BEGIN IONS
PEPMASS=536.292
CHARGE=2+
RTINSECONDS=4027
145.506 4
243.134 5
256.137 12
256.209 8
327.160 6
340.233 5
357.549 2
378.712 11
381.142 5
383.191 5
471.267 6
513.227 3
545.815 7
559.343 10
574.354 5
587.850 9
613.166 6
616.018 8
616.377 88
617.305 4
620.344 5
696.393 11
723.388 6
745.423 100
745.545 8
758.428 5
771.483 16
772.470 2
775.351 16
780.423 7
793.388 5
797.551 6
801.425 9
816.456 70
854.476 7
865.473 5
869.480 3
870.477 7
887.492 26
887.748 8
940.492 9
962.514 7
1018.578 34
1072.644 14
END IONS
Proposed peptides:
1. [Acetyl]-AAAAEGVLATR (prob. 0.99)
Modifications: acetylation on the N-terminus
Formula: C45H78N14O16
Calculated monoisotopic mass: 1070.5720 Da
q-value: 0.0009
From protein: Biogenesis of lysosome-related organelles complex 1 subunit 2 (BLOC1S2, Q6QNY1)
Position in protein: 2-12
Protein's organism: Homo sapiens
Residues whose order the peaks leave open: A1-A2, V7-R11
Peak labels:
745.42	y7+
616.38	y6+
816.46	y8+
887.49	y9+
870.48	y9-NH3+
327.16	b4+
869.48	y9-H2O+
513.23	b6+

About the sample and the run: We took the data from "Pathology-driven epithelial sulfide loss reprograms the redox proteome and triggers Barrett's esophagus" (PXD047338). Taxonomy: Homo sapiens. Conditions of this sample: material: esophageal biopsy. Cleaved with trypsin. Acquired on timsTOF Pro 2.